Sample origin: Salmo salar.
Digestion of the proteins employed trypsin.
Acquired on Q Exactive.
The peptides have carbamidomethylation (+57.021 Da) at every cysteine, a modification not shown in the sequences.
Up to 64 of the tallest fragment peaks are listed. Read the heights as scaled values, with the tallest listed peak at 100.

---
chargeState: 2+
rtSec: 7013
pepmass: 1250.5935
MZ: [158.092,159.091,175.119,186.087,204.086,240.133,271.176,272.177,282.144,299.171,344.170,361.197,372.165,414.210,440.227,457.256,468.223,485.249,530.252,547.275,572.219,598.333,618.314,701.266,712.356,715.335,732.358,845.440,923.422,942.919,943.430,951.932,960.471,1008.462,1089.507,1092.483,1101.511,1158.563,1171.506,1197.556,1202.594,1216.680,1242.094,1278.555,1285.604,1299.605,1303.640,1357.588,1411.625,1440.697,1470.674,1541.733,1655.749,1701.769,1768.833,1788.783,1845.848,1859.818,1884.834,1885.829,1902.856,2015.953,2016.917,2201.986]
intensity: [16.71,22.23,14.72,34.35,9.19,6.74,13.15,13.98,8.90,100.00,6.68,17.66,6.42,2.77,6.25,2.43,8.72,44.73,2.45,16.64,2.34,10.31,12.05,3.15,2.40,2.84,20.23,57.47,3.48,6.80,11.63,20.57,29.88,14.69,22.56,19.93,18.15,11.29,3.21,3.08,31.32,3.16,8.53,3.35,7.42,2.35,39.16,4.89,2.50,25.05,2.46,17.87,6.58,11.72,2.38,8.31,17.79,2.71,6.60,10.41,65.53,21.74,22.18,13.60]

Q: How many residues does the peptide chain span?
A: 21 residues in total.

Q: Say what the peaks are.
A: a2 at 158.09; W immonium at 159.09; y1 at 175.12; b2 at 186.09; a3 at 271.18; b3-NH3 at 282.14; b3 at 299.17; y2-NH3 at 344.17; y2 at 361.20; internal-NAW at 372.17; internal-WIGG at 414.21; a4 at 457.26; b4-NH3 at 468.22; b4 at 485.25; y3-NH3 at 530.25; y3 at 547.28; b5 at 598.33; y4 at 618.31; y5-NH3 at 715.34; y5 at 732.36; y6 at 845.44; y15(2+) at 923.42; y16-H2O(2+) at 942.92; y7-NH3 at 943.43; y16(2+) at 951.93; y7 at 960.47; y17(2+) at 1008.46; y8 at 1089.51; y18(2+) at 1101.51; b11 at 1197.56; y9 at 1202.59; precursor-NH3(2+) at 1242.09; y10 at 1303.64; y11 at 1440.70; y12 at 1541.73; b15 at 1655.75; y13 at 1701.77; b16 at 1768.83; y15 at 1845.85; y16-H2O at 1884.83; y16-NH3 at 1885.83; y16 at 1902.86; y17 at 2015.95

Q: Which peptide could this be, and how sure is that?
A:
#1 NAIWIGGSCTHTLEDINAWWR (secure, 99%)

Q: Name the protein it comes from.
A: Uncharacterized protein isoform X1 (LOC106581124, A0ABM3DIW4), residues 209 to 229 (shared; other genes: 1).

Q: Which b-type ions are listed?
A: b2, b3, b4, b5, b11, b15 and b16.